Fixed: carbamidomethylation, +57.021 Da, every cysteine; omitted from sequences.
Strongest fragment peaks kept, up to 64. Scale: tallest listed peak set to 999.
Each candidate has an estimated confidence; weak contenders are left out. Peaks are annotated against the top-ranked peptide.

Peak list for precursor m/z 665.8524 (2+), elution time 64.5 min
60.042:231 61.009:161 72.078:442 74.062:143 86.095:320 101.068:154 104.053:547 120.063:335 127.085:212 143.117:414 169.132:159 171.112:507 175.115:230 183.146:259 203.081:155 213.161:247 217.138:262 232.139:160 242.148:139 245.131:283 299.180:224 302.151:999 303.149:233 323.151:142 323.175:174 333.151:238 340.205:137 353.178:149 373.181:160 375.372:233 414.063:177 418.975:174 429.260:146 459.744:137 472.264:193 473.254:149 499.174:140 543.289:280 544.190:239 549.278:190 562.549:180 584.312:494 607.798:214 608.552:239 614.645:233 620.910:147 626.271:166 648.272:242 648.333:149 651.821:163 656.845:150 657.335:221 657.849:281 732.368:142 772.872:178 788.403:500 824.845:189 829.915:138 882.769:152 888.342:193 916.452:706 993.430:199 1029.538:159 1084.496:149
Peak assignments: V immonium (72.08), L/I immonium (86.10), M immonium (104.05), a2 (143.12), b2 (171.11), int LGA (242.15), b3 (302.15), b5 (472.26), b6 (543.29), y6 (584.31), p-H2O++ (656.85), p-NH3++ (657.34), y8 (788.40), y10 (916.45), y11 (1029.54)
Peptide: AVMLGAGFPDGPAK (90%)
Modified residues: none
Calculated monoisotopic mass: 1329.6751 Da
Matched intensity: 39%
Protein match: enoyl-CoA hydratase (fadB, I3R8E2)
Protein's organism: Haloferax mediterranei
Neutral mass: 1329.690 Da

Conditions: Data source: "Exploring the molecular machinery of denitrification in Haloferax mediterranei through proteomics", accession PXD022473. The sample derives from Haloferax mediterranei ATCC 33500. Proteolysis: trypsin. The spectra were recorded with CID fragmentation.